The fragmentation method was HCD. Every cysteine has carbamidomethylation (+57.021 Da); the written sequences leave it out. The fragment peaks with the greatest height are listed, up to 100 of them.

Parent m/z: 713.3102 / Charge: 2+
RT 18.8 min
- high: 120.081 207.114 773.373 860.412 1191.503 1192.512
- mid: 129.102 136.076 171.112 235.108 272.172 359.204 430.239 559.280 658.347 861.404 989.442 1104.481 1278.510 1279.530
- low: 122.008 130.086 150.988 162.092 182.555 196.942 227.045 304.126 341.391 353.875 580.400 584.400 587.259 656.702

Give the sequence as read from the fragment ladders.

At charge 2+, a precursor m/z of 713.3102 gives a neutral mass of 1424.606 Da.

y ions read from the C-terminal end; the starting point is water plus a proton (19.018):
y2 272.172: +253.154 = a mass that would fit P + R
y3 359.204: +87.032 = S
y4 430.239: +71.035 = A
y5 559.280: +129.041 = E
y6 658.347: +99.067 = V
y7 773.373: +115.026 = D
y8 860.412: +87.039 = S
y9 989.442: +129.030 = E
y10 1104.481: +115.039 = D
y11 1191.503: +87.022 = S
Gap from the last y ion to MH+: 234.11 = a mass that would fit A + Y, or F + S, or H + P

Putting the steps together: <gap 234.11>SDESDVEAS<gap 253.154>. This is not a full sequence.

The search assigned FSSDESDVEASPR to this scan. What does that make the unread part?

- FS: calculated 234.100, observed 234.11
- PR: calculated 253.154, observed 253.154
Its calculated mass is 1424.606 Da, and the precursor gives 1424.606.

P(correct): 99%
Matched peaks: 120.081 (imm(F)) | 207.114 (a2) | 235.108 (b2) | 272.172 (y2) | 304.126 (b3-H2O) | 359.204 (y3) | 430.239 (y4) | 559.280 (y5) | 587.259 (y11-H2O++) | 658.347 (y6) | 773.373 (y7) | 860.412 (y8) | 989.442 (y9) | 1104.481 (y10) | 1191.503 (y11) | 1192.512 (y11 13C)